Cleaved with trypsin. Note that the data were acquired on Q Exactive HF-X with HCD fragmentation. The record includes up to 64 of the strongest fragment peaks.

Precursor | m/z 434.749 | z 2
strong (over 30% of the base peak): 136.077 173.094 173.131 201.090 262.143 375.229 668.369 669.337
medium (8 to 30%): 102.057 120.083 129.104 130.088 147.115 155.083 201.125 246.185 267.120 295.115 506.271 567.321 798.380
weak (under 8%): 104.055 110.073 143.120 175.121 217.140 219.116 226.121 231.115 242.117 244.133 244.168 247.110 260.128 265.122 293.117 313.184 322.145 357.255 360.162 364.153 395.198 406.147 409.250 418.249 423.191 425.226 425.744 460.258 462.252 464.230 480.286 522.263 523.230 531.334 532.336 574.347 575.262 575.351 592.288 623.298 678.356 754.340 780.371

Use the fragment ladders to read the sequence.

Given a precursor m/z of 434.749 and a charge of 2+, the neutral mass equals 867.483 Da.

For the y series, read from the C-terminus and start from water plus a proton (19.018):
y1 147.115: +128.097 = K
y2 246.185: +99.070 = V
y3 409.250: +163.065 = Y
y4 480.286: +71.036 = A
y5 567.321: +87.035 = S
y6 668.369: +101.048 = T
The gap from the last y ion to the whole peptide (MH+) is 200.12, which corresponds to a gap that fits L/I + S, or T + V (order open)

Together the steps give <gap 200.12>TSAYVK, with each open stretch written as its mass.

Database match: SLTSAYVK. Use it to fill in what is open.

200.12 Da is SL, whose residues add up to 200.116.
Calculated mass 867.470 Da; observed 867.483 Da.

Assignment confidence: 99%
Peak assignments: 173.131 (a2), 136.077 (imm Y), 668.369 (y6), 147.115 (y1), 129.104 (y1-H2O), 201.125 (b2), 130.088 (y1-NH3), 567.321 (y5), 246.185 (y2), 423.191 (int. TSAY), 425.744 (p-H2O(2+)), 260.128 (int. TSA), 409.250 (y3), 480.286 (y4), 242.117 (int. TSA-H2O), 322.145 (int. SAY)
Likely also present: AEYMLDK (2+), giving 201.090 (b2), 262.143 (y2), 364.153 (b3), 375.229 (y3), 506.271 (y4), 669.337 (y5), 798.380 (y6)